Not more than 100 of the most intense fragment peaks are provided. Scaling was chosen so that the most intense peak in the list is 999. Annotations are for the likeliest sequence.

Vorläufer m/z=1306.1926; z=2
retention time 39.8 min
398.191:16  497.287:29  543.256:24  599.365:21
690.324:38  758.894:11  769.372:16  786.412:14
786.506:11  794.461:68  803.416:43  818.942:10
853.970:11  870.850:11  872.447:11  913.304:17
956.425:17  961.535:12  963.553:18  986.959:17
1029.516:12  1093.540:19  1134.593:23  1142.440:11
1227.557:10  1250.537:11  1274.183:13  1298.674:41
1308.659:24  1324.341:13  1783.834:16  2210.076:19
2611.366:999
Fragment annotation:
497.287  y4
794.461  y7 +PVT
961.535  y18^2
1134.593  y21^2 +AQF
543.256  b6
690.324  b7 +F
803.416  b8 +L
818.942  y15-H2O^2
1274.183  parent-CH4SO^2
2611.366  parent
Interpretation: TGANAQFLPGFLM[Oxidation]GDLPAPVTPQPR (good, 90%)
Modifications: oxidation on M13; Chemical formula: C118H183N31O34S; Precursor error: +16.9 ppm; Share of listed intensity explained: 77%; Bonds covered: 6 of 24; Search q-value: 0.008; Taxon: Mus musculus; Precursor neutral mass: 2610.371 Da; Residues the ladder does not order: T1-N4, A5-Q6, P9-A18, P19-T21, P22-R25

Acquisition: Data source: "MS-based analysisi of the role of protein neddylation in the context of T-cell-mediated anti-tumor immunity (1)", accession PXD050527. Taxon: Mus musculus. The study asks how protein neddylation (NEDD8 conjugation, dependent on NAE1) shapes CD8+ T-cell anti-tumor function. Proteomes of activated NAE1-knockout CD8+ T cells and of CD8+ T cells treated with the neddylation inhibitor MLN4924 were compared with controls, and NEDD8 interactors were examined. Sample conditions: extract: SDS-PAGE lane, in-gel tryptic digest. Peptides were generated by digestion with trypsin. The mass spectrometer used for acquisition was timsTOF Pro.